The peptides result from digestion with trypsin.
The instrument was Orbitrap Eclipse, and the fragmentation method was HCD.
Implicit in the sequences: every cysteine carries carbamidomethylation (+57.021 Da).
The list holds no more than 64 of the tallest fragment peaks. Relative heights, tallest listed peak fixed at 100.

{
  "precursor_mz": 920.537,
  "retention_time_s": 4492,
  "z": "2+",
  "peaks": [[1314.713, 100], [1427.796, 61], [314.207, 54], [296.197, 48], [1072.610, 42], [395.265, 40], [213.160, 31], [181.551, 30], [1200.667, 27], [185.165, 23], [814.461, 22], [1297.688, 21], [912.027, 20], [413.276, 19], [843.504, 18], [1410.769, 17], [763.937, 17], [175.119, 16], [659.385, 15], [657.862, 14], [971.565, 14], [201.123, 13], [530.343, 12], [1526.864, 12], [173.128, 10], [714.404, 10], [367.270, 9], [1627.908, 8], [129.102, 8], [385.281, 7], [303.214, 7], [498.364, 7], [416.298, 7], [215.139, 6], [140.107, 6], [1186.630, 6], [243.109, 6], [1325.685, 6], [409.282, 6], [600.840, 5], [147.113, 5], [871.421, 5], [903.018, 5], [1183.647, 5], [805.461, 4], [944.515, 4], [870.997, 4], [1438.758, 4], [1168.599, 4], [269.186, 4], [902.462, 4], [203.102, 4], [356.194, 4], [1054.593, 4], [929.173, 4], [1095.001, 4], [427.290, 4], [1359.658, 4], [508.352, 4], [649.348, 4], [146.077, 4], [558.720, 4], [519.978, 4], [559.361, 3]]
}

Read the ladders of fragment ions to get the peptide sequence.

Precursor: m/z 920.537; charge: 2+; neutral mass: 1839.059 Da.

y ions read from the C-terminal end; the starting point is water plus a proton (19.018):
y1 147.113: +128.095 = K
y2 303.214: +156.101 = R
y3 416.298: +113.084 = L/I
y4 530.343: +114.045 = N
y5 659.385: +129.042 = E
y? 843.504: +184.119 = possibly A + L/I (order not shown)
y? 971.565: +128.061 = Q
y? 1072.610: +101.045 = T
y? 1200.667: +128.057 = Q
y? 1314.713: +114.046 = N
y? 1427.796: +113.083 = L/I
y? 1526.864: +99.068 = V
y? 1627.908: +101.044 = T
From the end of the y ladder to the whole peptide (MH+): 212.16 = possibly L/I + V (order not shown)

b ions: N-terminus first, starting mass one proton (1.007):
b2 213.160: +212.153 = possibly L/I + V (order not shown)
b3 314.207: +101.047 = T
b4 413.276: +99.069 = V

Result: [212.153]TVLNQTQ[184.119]ENLRK, incomplete where a mass is shown. I and L are not distinguished.

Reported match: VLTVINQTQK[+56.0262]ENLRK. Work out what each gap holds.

VL accounts for the 212.153 gap (calc. 212.152).
K[+56.0262] accounts for the 184.119 gap (calc. 184.121).
The peptide's calculated mass is 1839.058 Da.

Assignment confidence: 90%
Peak assignments: 1314.713 y10, 1427.796 y11, 314.207 b3, 296.197 b3-H2O, 1072.610 y8, 395.265 b4-H2O, 213.160 b2, 1200.667 y9, 185.165 a2, 814.461 y13++, 1297.688 y10-NH3, 912.027 precursor-NH3++, 413.276 b4, 843.504 y6, 1410.769 y11-NH3, 763.937 y12++, 659.385 y5, 657.862 y10++, 971.565 y7, 201.123 TV internal, 530.343 y4, 1526.864 y12, 173.128 TV-CO internal, 714.404 y11++, 1627.908 y13, 129.102 y1-H2O, 385.281 a4, 303.214 y2, 416.298 y3, 215.139 LT internal, 243.109 NQ internal, 600.840 y9++, 147.113 y1, 1183.647 y9-NH3, 805.461 y13-H2O++, 870.997 y14++, 356.194 INQ internal, 1054.593 y8-H2O, 427.290 LTVI internal, 508.352 b5-H2O, 649.348 y10-NH3++